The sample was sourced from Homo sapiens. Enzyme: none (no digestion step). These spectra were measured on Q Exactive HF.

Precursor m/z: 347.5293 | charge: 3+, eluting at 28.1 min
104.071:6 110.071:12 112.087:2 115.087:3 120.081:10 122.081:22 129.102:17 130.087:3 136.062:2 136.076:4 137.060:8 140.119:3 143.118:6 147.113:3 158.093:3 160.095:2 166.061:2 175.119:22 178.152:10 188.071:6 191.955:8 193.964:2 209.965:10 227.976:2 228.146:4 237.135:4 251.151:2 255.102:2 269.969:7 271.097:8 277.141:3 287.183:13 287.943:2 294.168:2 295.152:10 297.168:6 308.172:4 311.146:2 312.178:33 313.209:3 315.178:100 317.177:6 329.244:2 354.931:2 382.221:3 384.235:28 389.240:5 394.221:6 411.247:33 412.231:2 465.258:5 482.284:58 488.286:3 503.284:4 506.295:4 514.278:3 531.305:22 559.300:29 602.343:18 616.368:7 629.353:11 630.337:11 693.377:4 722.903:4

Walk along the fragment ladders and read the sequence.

Precursor record: m/z 347.5293 | charge 3+ | neutral mass 1039.566 Da.

Start at 19.018 (water plus a proton) and follow the y series from the C-terminus:
y1 175.119: +156.101 = R
y2 312.178: +137.059 = H
y3 411.247: +99.069 = V
y4 482.284: +71.037 = A
y5 629.353: +147.069 = F
Intact peptide (MH+) less the final y ion: 411.22 = a gap that this step does not resolve

b series, reading in from the N-terminus, initial value a proton (1.007):
b2 228.146: +227.139 = a gap (could be A + R, or L/I + N, or Q + V, in either order)
b3 315.178: +87.032 = S
b4 412.231: +97.053 = P
b5 559.300: +147.069 = F
b6 630.337: +71.037 = A
What remains between the final b ion and the whole peptide (MH+, less water)? 392.23 = a gap that this step does not resolve

Reading, N- to C-terminus: [227.139 Da]SPFAVHR (unresolved stretches are given as masses).

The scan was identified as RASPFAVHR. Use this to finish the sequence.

RA weighs 227.138, for the gap of 227.139.
The whole peptide comes to 1039.568 Da, against 1039.566 measured.

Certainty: 0.99
Fragment assignments:
m/z 315.178: b3
m/z 482.284: y4
m/z 411.247: y3
m/z 312.178: y2
m/z 559.300: b5
m/z 384.235: a4
m/z 531.305: a5
m/z 175.119: y1
m/z 602.343: a6
m/z 287.183: a3
m/z 110.071: imm H
m/z 630.337: b6
m/z 629.353: y5
m/z 120.081: imm F
m/z 295.152: y2-17
m/z 297.168: b3-18
m/z 394.221: b4-18
m/z 465.258: y4-17
m/z 308.172: int(AVH)
m/z 237.135: int(VH)
m/z 228.146: b2
m/z 158.093: b3^2
m/z 412.231: b4
m/z 112.087: imm R-17
m/z 294.168: y2-18